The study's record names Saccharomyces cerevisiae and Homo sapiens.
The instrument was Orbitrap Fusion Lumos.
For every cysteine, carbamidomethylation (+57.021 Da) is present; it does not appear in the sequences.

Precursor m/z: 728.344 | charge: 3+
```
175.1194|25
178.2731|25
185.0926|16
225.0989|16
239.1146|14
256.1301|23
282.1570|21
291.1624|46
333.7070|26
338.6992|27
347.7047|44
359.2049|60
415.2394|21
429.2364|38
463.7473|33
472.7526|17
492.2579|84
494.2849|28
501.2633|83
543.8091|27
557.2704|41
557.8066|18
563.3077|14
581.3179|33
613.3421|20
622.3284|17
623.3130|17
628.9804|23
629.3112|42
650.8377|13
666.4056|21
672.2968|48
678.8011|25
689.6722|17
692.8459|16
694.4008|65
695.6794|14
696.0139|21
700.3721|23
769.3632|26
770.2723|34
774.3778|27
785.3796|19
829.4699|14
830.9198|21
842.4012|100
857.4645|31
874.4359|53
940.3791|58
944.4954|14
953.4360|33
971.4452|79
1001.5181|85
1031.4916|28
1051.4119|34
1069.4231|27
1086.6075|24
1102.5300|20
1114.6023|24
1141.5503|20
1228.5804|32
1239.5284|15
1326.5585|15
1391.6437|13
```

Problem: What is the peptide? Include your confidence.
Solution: RISHSLYSGIEGLDES[Phospho]PSR
Match probability: 0.99
Competing matches: none in contention

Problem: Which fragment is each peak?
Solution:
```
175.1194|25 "y1+"
178.2731|25 "?"
185.0926|16 "int(PS)"
225.0989|16 "int(SH)"
239.1146|14 "?"
256.1301|23 "?"
282.1570|21 "b5-H2O++"
291.1624|46 "b5++"
333.7070|26 "?"
338.6992|27 "b6-H2O++"
347.7047|44 "b6++"
359.2049|60 "y3+"
415.2394|21 "?"
429.2364|38 "b7++"
463.7473|33 "b8-H2O++"
472.7526|17 "b8++"
492.2579|84 "b9-H2O++"
494.2849|28 "b4+"
501.2633|83 "b9++"
543.8091|27 "?"
557.2704|41 "y5-H3PO4+"
557.8066|18 "b10++"
563.3077|14 "b5-H2O+"
581.3179|33 "b5+"
613.3421|20 "?"
622.3284|17 "b11++"
623.3130|17 "?"
628.9804|23 "?"
629.3112|42 "?"
650.8377|13 "b12++"
666.4056|21 "a6+"
672.2968|48 "y6-H3PO4+"
678.8011|25 "?"
689.6722|17 "?"
692.8459|16 "?"
694.4008|65 "b6+"
695.6794|14 "parent-H3PO4+++"
696.0139|21 "parent-H3PO4+++ iso1"
700.3721|23 "?"
769.3632|26 "?"
770.2723|34 "y6+"
774.3778|27 "?"
785.3796|19 "y7-H3PO4+"
829.4699|14 "a7+"
830.9198|21 "?"
842.4012|100 "y8-H3PO4+"
857.4645|31 "b7+"
874.4359|53 "?"
940.3791|58 "y8+"
944.4954|14 "b8+"
953.4360|33 "?"
971.4452|79 "y9-H3PO4+"
1001.5181|85 "b9+"
1031.4916|28 "?"
1051.4119|34 "y9-H2O+"
1069.4231|27 "y9+"
1086.6075|24 "a10+"
1102.5300|20 "?"
1114.6023|24 "b10+"
1141.5503|20 "y11-H3PO4+"
1228.5804|32 "y12-H3PO4+"
1239.5284|15 "y11+"
1326.5585|15 "y12+"
1391.6437|13 "y13-H3PO4+"
```

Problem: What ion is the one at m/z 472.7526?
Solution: The peak at m/z 472.7526 is assigned to b8++, which represents the first 8 residues (RISHSLYS), charge 2+.